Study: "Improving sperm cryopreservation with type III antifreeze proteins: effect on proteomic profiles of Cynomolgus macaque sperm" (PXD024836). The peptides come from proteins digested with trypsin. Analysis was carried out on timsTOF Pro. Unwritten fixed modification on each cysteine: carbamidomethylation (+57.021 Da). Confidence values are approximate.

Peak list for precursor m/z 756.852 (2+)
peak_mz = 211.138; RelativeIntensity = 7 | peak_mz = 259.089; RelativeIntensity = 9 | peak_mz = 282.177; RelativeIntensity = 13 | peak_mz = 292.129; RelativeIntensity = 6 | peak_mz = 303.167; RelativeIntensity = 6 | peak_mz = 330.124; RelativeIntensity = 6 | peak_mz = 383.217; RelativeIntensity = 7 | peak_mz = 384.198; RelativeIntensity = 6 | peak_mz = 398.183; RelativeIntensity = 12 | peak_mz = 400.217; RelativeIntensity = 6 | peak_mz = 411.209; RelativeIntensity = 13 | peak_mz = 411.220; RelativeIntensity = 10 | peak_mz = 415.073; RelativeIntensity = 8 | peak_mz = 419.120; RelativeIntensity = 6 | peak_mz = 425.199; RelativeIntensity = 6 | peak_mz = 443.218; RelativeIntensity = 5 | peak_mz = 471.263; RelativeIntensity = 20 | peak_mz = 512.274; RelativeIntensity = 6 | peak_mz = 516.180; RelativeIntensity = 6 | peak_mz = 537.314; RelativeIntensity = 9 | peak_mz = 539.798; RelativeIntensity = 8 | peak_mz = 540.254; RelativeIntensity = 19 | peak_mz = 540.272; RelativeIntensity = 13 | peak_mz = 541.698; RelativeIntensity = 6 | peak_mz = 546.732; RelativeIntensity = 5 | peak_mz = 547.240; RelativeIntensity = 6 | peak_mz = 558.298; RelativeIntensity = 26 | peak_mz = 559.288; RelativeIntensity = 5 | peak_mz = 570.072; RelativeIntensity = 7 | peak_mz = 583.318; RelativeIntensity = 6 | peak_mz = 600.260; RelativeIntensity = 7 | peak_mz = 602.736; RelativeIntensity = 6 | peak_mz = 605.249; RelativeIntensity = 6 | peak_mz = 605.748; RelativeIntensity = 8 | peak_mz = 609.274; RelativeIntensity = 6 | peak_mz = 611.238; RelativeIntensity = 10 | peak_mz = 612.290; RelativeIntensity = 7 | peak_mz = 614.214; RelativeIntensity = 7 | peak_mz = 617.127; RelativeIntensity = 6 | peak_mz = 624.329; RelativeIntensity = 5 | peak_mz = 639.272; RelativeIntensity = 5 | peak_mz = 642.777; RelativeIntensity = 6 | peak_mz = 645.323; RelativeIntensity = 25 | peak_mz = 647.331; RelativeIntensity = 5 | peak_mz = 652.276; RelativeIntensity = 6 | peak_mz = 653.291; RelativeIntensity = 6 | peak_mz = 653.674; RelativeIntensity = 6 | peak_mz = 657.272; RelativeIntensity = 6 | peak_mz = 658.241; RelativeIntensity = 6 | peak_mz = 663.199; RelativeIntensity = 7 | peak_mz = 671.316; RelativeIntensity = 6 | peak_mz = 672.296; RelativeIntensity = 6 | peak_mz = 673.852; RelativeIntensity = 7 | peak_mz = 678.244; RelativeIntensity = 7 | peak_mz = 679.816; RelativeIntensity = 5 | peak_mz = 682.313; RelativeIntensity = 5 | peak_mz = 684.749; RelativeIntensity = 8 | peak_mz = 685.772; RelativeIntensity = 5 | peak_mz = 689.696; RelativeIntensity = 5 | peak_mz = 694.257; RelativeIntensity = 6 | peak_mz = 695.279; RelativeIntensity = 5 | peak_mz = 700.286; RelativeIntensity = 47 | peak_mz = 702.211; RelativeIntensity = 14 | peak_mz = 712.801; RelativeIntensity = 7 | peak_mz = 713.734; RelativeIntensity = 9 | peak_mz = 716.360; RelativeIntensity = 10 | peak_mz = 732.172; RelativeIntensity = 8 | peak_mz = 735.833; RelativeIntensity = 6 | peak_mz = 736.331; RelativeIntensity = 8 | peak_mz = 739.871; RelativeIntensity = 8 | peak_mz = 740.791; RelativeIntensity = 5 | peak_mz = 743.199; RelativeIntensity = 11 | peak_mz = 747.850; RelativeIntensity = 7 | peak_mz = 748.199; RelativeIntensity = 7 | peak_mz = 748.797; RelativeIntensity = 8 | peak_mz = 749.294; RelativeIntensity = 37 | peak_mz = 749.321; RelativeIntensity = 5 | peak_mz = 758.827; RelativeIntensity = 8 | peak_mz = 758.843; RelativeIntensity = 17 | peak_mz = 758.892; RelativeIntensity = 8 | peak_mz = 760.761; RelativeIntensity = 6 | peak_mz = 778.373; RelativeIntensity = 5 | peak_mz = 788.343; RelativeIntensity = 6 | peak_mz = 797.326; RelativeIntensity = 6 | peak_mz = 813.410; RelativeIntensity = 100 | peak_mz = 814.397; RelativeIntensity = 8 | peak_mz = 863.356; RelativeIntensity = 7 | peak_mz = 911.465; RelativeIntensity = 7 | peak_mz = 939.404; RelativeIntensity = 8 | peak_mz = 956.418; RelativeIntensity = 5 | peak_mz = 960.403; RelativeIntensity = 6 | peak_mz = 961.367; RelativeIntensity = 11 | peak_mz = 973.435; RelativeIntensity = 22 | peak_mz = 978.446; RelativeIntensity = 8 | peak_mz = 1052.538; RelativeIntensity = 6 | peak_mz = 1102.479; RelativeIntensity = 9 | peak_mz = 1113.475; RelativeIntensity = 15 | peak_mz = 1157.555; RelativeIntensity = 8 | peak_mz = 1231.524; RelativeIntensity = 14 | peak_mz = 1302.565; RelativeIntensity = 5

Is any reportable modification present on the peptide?
Nope.

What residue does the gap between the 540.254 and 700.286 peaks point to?
The difference is 160.032, which corresponds to cysteine (C) with carbamidomethylation, residue mass 160.031.

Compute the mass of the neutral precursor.
Take the m/z, subtract 1.00728, multiply what remains by 2, and you get 1511.689 Da.

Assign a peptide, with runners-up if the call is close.
PLAEECPASSAPQR (99%)

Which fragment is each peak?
{"b2": 211.138, "b3": 282.177, "int(AEE)": 330.124, "b4": 411.220, "int(EEC)": 419.120, "y4": 471.263, "b5": 540.254, "y5": 558.298, "y12-H2O 2+": 642.777, "y6": 645.323, "a6": 672.296, "b6": 700.286, "y7": 716.360, "parent-H2O 2+": 747.850, "y8": 813.410, "y9-NH3": 956.418, "y9": 973.435, "y10": 1102.479, "b11": 1113.475, "y11": 1231.524, "y12": 1302.565}